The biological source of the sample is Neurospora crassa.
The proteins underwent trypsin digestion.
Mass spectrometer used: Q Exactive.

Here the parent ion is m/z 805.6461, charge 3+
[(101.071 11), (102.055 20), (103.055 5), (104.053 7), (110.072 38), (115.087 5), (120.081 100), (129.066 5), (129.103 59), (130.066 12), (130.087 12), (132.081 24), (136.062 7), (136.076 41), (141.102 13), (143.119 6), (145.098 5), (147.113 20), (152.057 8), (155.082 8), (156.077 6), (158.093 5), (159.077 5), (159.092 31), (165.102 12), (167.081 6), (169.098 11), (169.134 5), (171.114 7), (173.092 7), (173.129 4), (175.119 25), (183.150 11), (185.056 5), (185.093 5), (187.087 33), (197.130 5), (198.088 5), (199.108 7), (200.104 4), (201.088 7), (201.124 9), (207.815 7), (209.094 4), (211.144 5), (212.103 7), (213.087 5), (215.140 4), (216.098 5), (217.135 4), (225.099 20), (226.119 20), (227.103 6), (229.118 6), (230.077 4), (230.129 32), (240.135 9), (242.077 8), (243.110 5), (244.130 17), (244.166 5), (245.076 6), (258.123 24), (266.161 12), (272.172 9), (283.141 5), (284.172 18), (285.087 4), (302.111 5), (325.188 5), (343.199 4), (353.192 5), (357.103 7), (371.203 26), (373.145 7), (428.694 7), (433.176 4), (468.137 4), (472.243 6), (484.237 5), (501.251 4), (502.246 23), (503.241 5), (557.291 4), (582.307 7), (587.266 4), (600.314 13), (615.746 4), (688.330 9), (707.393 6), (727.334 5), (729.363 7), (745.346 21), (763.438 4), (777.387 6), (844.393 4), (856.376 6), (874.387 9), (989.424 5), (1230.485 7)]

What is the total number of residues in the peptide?
Residue count: 20.

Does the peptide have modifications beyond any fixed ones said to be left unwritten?
Yes, the peptide has phosphorylation on S11.

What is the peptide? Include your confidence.
AWDKVEDNEDS[Phospho]GDEGWMSHK
Estimated probability: 99%

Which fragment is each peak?
102.06 [Imm-E], 104.05 [Imm-M], 110.07 [Imm-H], 129.10 [y1-18], 130.09 [y1-17], 147.11 [y1], 159.09 [Imm-W], 230.13 [a2], 243.11 [y4-17^2], 258.12 [b2], 266.16 [y2-18], 284.17 [y2], 343.20 [internal DKV], 353.19 [y3-18], 371.20 [y3], 373.15 [b3], 428.69 [y7-18^2], 472.24 [internal DKVE], 484.24 [y4-18], 501.25 [b4], 502.25 [y4], 582.31 [b5-18], 600.31 [b5], 615.75 [y11-98^2], 688.33 [y5], 727.33 [y6-18], 729.36 [b6], 745.35 [y6], 844.39 [b7], 856.38 [y7-18], 874.39 [y7], 989.42 [y8], 1230.49 [y11-98]

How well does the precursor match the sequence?
The m/z calculates to 805.6459, so the error is +0.3 ppm.

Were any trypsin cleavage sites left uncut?
After K4; 1 in total.

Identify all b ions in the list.
b2, b3, b4, b5, b6 and b7.

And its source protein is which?
Peptidyl-prolyl isomerase cwc-27 (cwc-27, Q7SBX8), residues 461 to 480.